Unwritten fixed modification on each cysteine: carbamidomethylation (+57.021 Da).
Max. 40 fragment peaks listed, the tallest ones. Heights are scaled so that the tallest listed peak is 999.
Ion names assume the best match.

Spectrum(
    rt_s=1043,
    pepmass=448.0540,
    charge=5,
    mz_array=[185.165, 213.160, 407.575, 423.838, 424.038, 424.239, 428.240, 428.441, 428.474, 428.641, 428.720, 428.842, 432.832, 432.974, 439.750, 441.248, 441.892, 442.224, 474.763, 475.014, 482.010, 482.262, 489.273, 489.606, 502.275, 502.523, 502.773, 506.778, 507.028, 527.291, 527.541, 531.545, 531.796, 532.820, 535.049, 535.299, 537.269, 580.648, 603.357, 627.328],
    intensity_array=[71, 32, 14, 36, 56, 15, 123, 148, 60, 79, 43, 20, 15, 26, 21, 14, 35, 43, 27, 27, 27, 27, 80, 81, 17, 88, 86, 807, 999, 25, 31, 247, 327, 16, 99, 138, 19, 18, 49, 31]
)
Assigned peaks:
603.357: y5
580.648: y15 3+
213.160: b2
489.273: b12 3+
441.248: y8-H2O 2+
185.165: a2
489.606: b12 3+ 13C
Best candidate: LVQRPKSARDWQPANKRSV - 0.60
Neutral mass: 2235.234 Da

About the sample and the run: The analysed material came from Chlamydomonas reinhardtii. Experimental condition: run type: fraction series; strain: UTEX 90; material: whole-cell native extract; treatment: DSSO crosslinking (0.5 mM, 1 hour); extract: size exclusion chromatography fraction of native extract; fraction: SEC fraction 16. Proteins were digested with chymotrypsin. MS2 spectra: CID, acquired on Orbitrap Fusion Lumos.